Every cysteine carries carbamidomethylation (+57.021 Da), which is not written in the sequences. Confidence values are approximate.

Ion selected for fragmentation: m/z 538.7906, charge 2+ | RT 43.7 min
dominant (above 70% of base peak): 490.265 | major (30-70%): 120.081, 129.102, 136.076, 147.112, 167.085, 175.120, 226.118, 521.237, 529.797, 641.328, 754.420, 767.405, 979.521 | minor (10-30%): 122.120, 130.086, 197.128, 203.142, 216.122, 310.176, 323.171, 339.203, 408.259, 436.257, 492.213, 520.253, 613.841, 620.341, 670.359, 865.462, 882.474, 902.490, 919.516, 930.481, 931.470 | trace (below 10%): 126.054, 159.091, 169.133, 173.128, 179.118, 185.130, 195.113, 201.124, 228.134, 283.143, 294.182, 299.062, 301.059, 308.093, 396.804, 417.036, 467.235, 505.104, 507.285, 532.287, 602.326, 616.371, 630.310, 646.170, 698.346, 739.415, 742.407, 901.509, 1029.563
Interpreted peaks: 147.112 y1 | 310.176 y2 | 641.328 y5 | 754.420 y6 | 882.474 y7 | 979.521 y8 | 490.265 y8++ | 195.113 b2 | 323.171 b3 | 436.257 b4 | 620.341 b6 | 767.405 b7 | 930.481 b8 | 129.102 y1-H2O | 130.086 y1-NH3 | 602.326 b6-H2O | 408.259 a4 | 739.415 a7 | 226.118 internal PQ | 339.203 internal PQL | 670.359 internal PQLPSF | 120.081 immonium F | 136.076 immonium Y
Best match: PPQLPSFYK (prob. 99%)
Modified residues: none | Molecular formula: C53H77N11O13 | Cleavages seen: 7 of 8 | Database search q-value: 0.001 | Protein match: ATP-dependent RNA helicase DDX42 (DDX42, Q86XP3) | Residues: 53-61 | Species: Homo sapiens | Specificity: one end was not made by the enzyme | Order not shown by the fragments: P5-S6

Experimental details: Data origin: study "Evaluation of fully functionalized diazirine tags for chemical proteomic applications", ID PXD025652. In terms of species, the sample is from Homo sapiens. Protein digestion was performed with trypsin. The peptide ions were fragmented by HCD; the mass spectrometer was Orbitrap Fusion Lumos.